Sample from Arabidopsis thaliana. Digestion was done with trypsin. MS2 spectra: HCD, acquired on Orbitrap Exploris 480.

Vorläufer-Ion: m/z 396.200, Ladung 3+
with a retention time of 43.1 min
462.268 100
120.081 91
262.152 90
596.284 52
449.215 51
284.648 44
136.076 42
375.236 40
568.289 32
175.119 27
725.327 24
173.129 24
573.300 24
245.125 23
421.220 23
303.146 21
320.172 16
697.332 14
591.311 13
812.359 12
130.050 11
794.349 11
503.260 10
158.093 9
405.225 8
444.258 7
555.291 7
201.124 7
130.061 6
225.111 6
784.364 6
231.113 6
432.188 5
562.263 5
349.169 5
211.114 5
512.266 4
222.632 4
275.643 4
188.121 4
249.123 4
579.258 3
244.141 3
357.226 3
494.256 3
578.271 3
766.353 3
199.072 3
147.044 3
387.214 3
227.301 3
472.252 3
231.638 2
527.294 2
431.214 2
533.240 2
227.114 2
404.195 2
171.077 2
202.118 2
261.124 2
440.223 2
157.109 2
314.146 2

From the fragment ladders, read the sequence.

A precursor at m/z 396.200 with charge 3+ means a neutral mass of 1185.578 Da.

Here is the y series, read from the C-terminus and starting from water plus a proton (19.018):
y1 175.119: +156.101 = R
y2 262.152: +87.033 = S
y3 375.236: +113.084 = L/I
y4 462.268: +87.032 = S
y5 591.311: +129.043 = E
Step from the final y ion to the whole peptide (MH+): 595.27 = an unassigned stretch

b ions: N-terminus first, starting mass one proton (1.007):
b2 320.172: +319.165 = possibly R + Y
b3 449.215: +129.043 = E
b4 596.284: +147.069 = F
b5 725.327: +129.043 = E
b6 812.359: +87.032 = S
From the final b ion to the whole peptide (MH+ minus water): 356.22 = an unassigned stretch

So far the sequence reads <gap 319.165>EFESLSR, with masses in place of the unread parts. L stands for leucine or isoleucine, which have the same mass.

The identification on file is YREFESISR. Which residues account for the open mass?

YR accounts for the 319.165 gap (calc. 319.164).
The peptide's calculated mass is 1185.578 Da.

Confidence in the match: 99%
Ion assignments: y_4 (462.27); Imm-F (120.08); y_2 (262.15); b_4 (596.28); b_3 (449.22); Imm-Y (136.08); y_3 (375.24); a_4 (568.29); y_1 (175.12); b_5 (725.33); SI-CO internal (173.13); y_5-H2O (573.30); y_2-NH3 (245.13); a_3 (421.22); b_2-NH3 (303.15); b_2 (320.17); a_5 (697.33); y_5 (591.31); b_6 (812.36); b_6-H2O (794.35); y_8-H2O 2+ (503.26); y_1-NH3 (158.09); y_4-H2O (444.26); SI internal (201.12); b_3 2+ (225.11); a_6 (784.36); b_3-NH3 (432.19); REFE internal (562.26); y_8 2+ (512.27); y_4-H2O 2+ (222.63); y_3 2+ (188.12); b_4-NH3 (579.26); y_2-H2O (244.14); y_3-H2O (357.23); b_4-H2O (578.27); y_4 2+ (231.64); y_1-H2O (157.11)